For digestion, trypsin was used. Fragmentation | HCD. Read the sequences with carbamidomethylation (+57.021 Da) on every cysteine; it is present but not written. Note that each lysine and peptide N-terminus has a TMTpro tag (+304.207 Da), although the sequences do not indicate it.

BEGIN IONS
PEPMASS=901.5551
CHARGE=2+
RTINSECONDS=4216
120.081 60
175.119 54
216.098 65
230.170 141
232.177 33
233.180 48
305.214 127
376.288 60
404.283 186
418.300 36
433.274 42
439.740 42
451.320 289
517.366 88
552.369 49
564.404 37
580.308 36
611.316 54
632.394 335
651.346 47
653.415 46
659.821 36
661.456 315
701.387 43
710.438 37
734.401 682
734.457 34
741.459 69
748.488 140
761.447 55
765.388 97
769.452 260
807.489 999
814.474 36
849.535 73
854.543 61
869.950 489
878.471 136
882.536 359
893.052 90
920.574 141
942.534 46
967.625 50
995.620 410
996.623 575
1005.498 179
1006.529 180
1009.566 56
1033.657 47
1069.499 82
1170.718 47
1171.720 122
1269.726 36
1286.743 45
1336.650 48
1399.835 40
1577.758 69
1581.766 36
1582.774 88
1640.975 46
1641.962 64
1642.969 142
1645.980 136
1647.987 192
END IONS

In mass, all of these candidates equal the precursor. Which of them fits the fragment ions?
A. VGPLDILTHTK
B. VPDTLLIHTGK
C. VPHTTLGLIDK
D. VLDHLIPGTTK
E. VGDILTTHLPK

Choose D, VLDHLIPGTTK. Matched ions (b and y): 3 for A, 2 for B, 3 for C, 14 for D and 3 for E.

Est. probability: 99%
Peak assignments:
* 451.320 = y_1
* 552.369 = y_2
* 653.415 = y_3
* 710.438 = y_4
* 807.489 = y_5
* 920.574 = y_6
* 1033.657 = y_7
* 1170.718 = y_8
* 404.283 = b_1
* 517.366 = b_2
* 632.394 = b_3
* 769.452 = b_4
* 882.536 = b_5
* 995.620 = b_6
* 376.288 = a_1
* 741.459 = a_4
* 854.543 = a_5
* 967.625 = a_6
* 305.214 = whole tag